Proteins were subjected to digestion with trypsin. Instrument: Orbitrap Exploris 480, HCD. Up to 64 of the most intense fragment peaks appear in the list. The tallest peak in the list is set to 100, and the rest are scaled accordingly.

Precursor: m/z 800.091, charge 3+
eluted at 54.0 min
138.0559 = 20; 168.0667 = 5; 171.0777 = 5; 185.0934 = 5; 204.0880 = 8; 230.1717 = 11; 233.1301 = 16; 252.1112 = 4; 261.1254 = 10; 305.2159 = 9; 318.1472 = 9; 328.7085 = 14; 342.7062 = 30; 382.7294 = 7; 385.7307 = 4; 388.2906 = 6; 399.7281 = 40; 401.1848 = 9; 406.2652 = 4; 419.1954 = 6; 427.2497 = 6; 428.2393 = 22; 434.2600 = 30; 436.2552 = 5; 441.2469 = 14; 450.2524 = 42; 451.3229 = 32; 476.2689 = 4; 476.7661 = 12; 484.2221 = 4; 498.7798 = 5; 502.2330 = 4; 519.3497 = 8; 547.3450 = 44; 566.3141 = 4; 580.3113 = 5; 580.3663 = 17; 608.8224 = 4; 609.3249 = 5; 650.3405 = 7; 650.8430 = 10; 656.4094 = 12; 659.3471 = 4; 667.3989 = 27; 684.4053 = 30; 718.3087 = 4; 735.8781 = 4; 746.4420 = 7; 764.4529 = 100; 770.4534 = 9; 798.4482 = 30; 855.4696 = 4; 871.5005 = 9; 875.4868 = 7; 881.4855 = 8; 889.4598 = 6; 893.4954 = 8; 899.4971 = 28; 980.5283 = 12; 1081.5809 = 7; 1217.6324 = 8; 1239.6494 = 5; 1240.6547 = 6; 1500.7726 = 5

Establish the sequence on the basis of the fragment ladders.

The precursor at m/z 800.091, charge 3+, has a neutral mass of 2397.251 Da.

y ladder as read from the C-terminus, with water plus a proton (19.018) as the base:
y1 451.3229: +432.3051 = K(+304.21)
y2 580.3663: +129.0434 = E
y3 667.3989: +87.0326 = S
y4 764.4529: +97.0540 = P
y5 893.4954: +129.0425 = E
y6 980.5283: +87.0329 = S
y7 1081.5809: +101.0526 = T
y9 1239.6494: +158.0685 = tentatively A + S, or G + T, order unknown
Intact peptide (MH+) less the final y ion: 1158.61 = an open gap

Reading from the N-terminal end, the b series starts at a proton (1.007):
b1 434.2600: +433.2527 = E with the terminal +304.21
b2 547.3450: +113.0850 = L/I
b3 684.4053: +137.0603 = H
b4 798.4482: +114.0429 = N
b5 899.4971: +101.0489 = T

Joining the ladders at b 899.4971 and y 1239.6494: 260.12 = tentatively L/I + M(+15.99), or P + Y, order unknown

Combined: [+304.2071]-ELHNT[260.12][158.0685]TSEPSEK[+304.2071]. These steps give only the mass of each gap. Read L as L or I.

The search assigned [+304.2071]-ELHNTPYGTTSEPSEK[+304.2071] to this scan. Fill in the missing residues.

260.12: PY, 260.116 by calculation
158.0685: GT, 158.069 by calculation
The whole peptide comes to 2397.231 Da, against 2397.251 measured.

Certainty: 99%
Peak labels:
| m/z | ion |
|---|---|
| 451.3229 | y1 |
| 580.3663 | y2 |
| 667.3989 | y3 |
| 764.4529 | y4 |
| 382.7294 | y4++ |
| 893.4954 | y5 |
| 980.5283 | y6 |
| 1081.5809 | y7 |
| 1239.6494 | y9 |
| 434.2600 | b1 |
| 547.3450 | b2 |
| 684.4053 | b3 |
| 342.7062 | b3++ |
| 798.4482 | b4 |
| 399.7281 | b4++ |
| 899.4971 | b5 |
| 450.2524 | b5++ |
| 498.7798 | b6++ |
| 580.3113 | b7++ |
| 608.8224 | b8++ |
| 659.3471 | b9++ |
| 746.4420 | y4-H2O |
| 875.4868 | y5-H2O |
| 881.4855 | b5-H2O |
| 441.2469 | b5-H2O++ |
| 650.3405 | b9-H2O++ |
| 406.2652 | a1 |
| 519.3497 | a2 |
| 656.4094 | a3 |
| 770.4534 | a4 |
| 871.5005 | a5 |
| 185.0934 | int PS |
| 233.1301 | int PY-CO |
| 252.1112 | int HN |
| 261.1254 | int PY |
| 318.1472 | int PYG |
| 419.1954 | int TPYG |
| 305.2159 | whole tag |
| 609.3249 | b8++ 13C |
| 650.8430 | b9-H2O++ 13C |
| 1240.6547 | y9 13C |